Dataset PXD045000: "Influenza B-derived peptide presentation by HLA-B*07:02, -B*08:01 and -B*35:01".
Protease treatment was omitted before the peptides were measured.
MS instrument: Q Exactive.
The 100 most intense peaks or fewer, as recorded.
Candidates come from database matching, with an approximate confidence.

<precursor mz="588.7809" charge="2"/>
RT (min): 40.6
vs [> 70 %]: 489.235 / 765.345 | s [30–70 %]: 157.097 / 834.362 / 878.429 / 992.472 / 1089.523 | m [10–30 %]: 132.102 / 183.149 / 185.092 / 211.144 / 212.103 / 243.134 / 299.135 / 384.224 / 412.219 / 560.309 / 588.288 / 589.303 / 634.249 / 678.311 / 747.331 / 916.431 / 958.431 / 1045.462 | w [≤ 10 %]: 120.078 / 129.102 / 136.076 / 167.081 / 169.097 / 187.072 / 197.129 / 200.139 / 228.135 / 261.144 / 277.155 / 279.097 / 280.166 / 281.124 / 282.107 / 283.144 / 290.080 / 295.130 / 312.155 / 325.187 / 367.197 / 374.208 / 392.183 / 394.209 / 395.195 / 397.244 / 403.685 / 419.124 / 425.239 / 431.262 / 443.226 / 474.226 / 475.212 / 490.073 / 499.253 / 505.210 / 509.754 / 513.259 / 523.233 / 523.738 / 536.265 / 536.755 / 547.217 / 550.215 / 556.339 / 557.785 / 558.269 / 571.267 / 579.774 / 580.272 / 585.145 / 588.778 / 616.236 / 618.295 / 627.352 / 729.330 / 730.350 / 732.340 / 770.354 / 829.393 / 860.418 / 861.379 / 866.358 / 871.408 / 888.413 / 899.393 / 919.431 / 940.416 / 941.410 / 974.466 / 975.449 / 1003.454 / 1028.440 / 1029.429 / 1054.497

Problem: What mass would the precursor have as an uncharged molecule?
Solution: That works out to 1175.547 Da: (m/z − 1.00728) × 2.

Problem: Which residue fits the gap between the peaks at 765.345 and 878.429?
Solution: Measured gap 113.084 versus residue mass 113.084: a match to leucine or isoleucine (L/I).

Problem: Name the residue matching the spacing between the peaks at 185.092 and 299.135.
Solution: Peak-to-peak difference 114.043; matches asparagine (N), residue mass 114.043.

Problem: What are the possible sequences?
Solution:
1) SPNLSKCGEEL (confidence 99%)

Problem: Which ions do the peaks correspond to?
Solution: 132.102 y1 | 157.097 a2 | 167.081 b2-H2O | 185.092 b2 | 187.072 int(GE) | 200.139 int(NL-CO) | 212.103 int(PN) | 228.135 int(NL) | 243.134 y2-H2O | 261.144 y2 | 281.124 b3-H2O | 282.107 b3-NH3 | 290.080 int(CGE) | 299.135 b3 | 325.187 int(PNL) | 384.224 a4 | 394.209 b4-H2O | 395.195 b4-NH3 | 412.219 b4 | 419.124 int(CGEE) | 499.253 b5 | 523.233 b10(2+) | 536.265 y10-H2O(2+) | 536.755 y10-NH3(2+) | 550.215 y5 | 579.774 precursor-H2O(2+) | 580.272 precursor-NH3(2+) | 588.778 precursor(2+) | 627.352 b6 | 678.311 y6 | 730.350 b7 | 747.331 y7-H2O | 765.345 y7 | 770.354 b8-NH3 | 860.418 y8-H2O | 878.429 y8 | 899.393 b9-NH3 | 974.466 y9-H2O | 975.449 y9-NH3 | 992.472 y9 | 1028.440 b10-NH3 | 1045.462 b10 | 1089.523 y10

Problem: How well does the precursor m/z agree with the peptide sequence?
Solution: The calculated m/z equals 588.7819; accordingly, the error equals -1.7 ppm.

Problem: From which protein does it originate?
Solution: 26S proteasome non-ATPase regulatory subunit 8 (PSMD8, P48556), residues 106 to 116.